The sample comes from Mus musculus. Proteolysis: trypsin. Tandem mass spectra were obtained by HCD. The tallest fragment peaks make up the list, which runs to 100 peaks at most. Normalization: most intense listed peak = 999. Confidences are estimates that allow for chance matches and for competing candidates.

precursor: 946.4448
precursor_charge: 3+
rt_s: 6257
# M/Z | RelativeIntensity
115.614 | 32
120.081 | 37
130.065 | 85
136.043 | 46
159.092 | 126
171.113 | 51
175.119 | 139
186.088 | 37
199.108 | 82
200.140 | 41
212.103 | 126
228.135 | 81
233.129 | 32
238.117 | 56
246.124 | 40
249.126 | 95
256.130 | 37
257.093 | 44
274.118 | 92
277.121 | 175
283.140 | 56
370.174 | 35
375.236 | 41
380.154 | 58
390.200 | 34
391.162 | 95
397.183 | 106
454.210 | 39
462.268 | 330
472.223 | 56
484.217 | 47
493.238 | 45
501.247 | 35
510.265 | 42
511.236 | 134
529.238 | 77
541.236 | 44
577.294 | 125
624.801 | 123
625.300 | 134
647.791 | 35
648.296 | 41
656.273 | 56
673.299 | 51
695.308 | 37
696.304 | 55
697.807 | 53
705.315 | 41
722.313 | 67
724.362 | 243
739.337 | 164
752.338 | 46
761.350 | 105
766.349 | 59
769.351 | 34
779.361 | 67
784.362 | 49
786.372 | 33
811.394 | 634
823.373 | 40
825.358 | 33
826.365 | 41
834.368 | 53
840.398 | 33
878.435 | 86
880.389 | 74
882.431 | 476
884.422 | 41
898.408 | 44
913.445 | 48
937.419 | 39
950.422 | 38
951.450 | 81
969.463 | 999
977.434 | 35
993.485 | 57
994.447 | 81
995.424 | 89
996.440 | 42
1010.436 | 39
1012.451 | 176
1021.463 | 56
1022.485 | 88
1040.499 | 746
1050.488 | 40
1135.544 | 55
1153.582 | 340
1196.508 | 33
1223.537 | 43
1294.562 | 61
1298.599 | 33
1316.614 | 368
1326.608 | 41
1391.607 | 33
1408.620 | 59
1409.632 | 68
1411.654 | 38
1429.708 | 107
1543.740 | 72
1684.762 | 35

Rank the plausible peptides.
#1 WSPTGPGTNNPNANLM(diox)LASASFDSTVR: 0.90

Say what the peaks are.
immonium F 120.081 | immonium W 159.092 | internal-PT-CO 171.113 | y1 175.119 | internal-NA 186.088 | internal-PT 199.108 | internal-NL-CO 200.140 | internal-NP 212.103 | internal-NL 228.135 | internal-PTG-H2O 238.117 | a2 246.124 | internal-LM(diox)-CO 249.126 | internal-PTG 256.130 | b2 274.118 | internal-LM(diox) 277.121 | internal-PNA 283.140 | internal-PGTN 370.174 | y3 375.236 | internal-NLM(diox) 391.162 | internal-NPNA 397.183 | b4-H2O 454.210 | y4 462.268 | b4 472.223 | internal-PGTNN 484.217 | a5 501.247 | internal-PNANL 510.265 | b5-H2O 511.236 | b5 529.238 | y5 577.294 | internal-PNANLM(diox) 673.299 | y6 724.362 | b8-H2O 766.349 | b8 784.362 | y7 811.394 | b9-H2O 880.389 | y8 882.431 | b9 898.408 | y17(2+) 913.445 | y9-H2O 951.450 | y9 969.463 | b10-H2O 994.447 | b10-NH3 995.424 | b10 1012.451 | y10-H2O 1022.485 | y10 1040.499 | y11 1153.582 | b12 1223.537 | y12-H2O 1298.599 | y12 1316.614 | b14-NH3 1391.607 | b14 1408.620 | b14+i 1409.632 | y13 1429.708 | y14 1543.740